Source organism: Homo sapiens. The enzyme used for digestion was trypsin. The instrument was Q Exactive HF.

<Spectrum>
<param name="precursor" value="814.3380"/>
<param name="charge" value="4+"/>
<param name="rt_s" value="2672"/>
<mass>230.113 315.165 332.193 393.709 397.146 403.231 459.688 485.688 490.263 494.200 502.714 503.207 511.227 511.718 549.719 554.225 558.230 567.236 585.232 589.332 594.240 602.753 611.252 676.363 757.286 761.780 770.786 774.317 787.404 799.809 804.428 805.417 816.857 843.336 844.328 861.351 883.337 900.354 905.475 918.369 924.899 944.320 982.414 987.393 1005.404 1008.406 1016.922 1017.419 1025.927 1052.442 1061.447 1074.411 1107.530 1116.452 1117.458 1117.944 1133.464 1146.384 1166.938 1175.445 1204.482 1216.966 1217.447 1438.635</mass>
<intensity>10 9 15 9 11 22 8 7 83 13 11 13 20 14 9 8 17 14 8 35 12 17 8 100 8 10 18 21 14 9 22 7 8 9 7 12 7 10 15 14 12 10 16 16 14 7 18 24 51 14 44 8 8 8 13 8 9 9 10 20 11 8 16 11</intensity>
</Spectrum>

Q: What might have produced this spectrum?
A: DSGHR[+0.9840]GYSGSQASDSEGHSEDSDTQSVSAQGK
Posterior probability: 90%

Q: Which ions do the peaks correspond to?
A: 230.113 [internal TQ], 315.165 [y3-NH3], 332.193 [y3], 393.709 [y8-H2O++], 397.146 [b4], 403.231 [y4], 459.688 [b9++], 490.263 [y5], 494.200 [b10-H2O++], 503.207 [b10++], 558.230 [b11-H2O++], 567.236 [b11++], 589.332 [y6], 594.240 [b12-NH3++], 602.753 [b12++], 611.252 [b6], 676.363 [y7], 757.286 [b7-NH3], 774.317 [b7], 787.404 [y8-NH3], 804.428 [y8], 816.857 [y16++], 843.336 [b8-H2O], 844.328 [b8-NH3], 861.351 [b8], 900.354 [b9-H2O], 905.475 [y9], 918.369 [b9], 924.899 [y18++], 982.414 [y19++], 987.393 [b10-H2O], 1005.404 [b10], 1016.922 [y20-H2O++], 1017.419 [y20-NH3++], 1025.927 [y20++], 1052.442 [y21-H2O++], 1061.447 [y21++], 1074.411 [b21++], 1107.530 [y11], 1133.464 [b11], 1166.938 [b23-NH3++], 1175.445 [b23++], 1216.966 [b24-H2O++], 1217.447 [b24-NH3++], 1438.635 [y14]

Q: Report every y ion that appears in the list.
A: y3, y4, y5, y6, y7, y8, y9, y11, y14, y16, y18, y19, y20 and y21.

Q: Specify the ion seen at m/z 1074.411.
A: You are looking at b21++ at m/z 1074.411, which corresponds to the first 21 residues (DSGHRGYSGSQASDSEGHSED), charge 2+.

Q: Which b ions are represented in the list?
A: b4, b6, b7, b8, b9, b10, b11, b12, b21 and b23.